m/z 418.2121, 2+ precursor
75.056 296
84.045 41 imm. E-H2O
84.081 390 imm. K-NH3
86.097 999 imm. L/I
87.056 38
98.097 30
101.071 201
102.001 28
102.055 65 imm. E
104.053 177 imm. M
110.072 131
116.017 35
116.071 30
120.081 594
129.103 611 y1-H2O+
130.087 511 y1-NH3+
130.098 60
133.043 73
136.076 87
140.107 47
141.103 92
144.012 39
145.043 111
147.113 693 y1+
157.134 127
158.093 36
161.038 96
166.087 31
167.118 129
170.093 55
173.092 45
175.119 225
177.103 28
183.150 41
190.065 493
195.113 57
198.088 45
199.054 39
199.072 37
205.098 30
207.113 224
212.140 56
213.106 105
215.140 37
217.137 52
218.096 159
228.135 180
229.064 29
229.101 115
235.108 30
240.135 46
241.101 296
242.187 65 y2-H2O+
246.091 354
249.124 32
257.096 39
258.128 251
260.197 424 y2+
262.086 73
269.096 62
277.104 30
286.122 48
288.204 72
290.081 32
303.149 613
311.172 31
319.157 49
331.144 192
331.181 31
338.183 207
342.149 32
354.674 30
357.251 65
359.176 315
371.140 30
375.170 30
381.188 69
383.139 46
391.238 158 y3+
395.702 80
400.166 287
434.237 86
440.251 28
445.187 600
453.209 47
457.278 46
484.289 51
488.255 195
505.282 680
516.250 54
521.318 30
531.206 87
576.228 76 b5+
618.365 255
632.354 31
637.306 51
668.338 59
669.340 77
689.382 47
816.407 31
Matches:
#1 SLN(deam)EMLK: 90%
Precursor mass error: -7.2 ppm; Intensity explained: 29%; Cleavages seen: 3 of 6; Residues whose order the peaks leave open: S1-E4

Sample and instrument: The sample originates from Borreliella burgdorferi.